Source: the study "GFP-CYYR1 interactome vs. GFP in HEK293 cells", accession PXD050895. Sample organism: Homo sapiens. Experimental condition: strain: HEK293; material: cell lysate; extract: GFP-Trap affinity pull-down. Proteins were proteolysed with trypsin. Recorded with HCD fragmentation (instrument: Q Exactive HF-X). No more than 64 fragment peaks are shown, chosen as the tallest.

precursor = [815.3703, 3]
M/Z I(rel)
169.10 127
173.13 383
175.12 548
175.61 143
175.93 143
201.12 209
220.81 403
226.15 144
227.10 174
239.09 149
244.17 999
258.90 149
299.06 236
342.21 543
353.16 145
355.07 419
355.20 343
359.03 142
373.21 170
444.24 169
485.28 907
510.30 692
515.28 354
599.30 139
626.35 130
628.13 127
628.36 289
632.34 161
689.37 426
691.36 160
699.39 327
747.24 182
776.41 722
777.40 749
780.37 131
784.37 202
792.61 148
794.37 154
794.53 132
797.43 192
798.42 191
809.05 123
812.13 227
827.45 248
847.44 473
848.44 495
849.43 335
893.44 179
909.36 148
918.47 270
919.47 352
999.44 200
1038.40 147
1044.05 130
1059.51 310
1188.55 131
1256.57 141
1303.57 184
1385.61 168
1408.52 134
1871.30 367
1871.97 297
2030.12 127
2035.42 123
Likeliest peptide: KAAAPAPEEEM(+15.99)DECEQALAAEPK
Estimated confidence: 0.99
PTMs: oxidation on M11; Elemental formula: C101H162N26O40S2; Calculated mass: 2443.0883 Da; Error: +0.3 ppm; Cleavages seen: 12 of 22; Source protein: Elongation factor 1-gamma (EEF1G, P26641); Protein positions: 253-275; Species: Homo sapiens
Ion assignments: 244.17 = y2; 373.21 = y3; 444.24 = y4; 515.28 = y5; 628.36 = y6; 699.39 = y7; 827.45 = y8; 1059.51 = y10; 1188.55 = y11; 1303.57 = y12; 342.21 = b4; 510.30 = b6; 1256.57 = b12; 1385.61 = b13; 226.15 = y2-H2O; 355.20 = y3-H2O; 847.44 = b9-H2O; 848.44 = b9-H2O isotope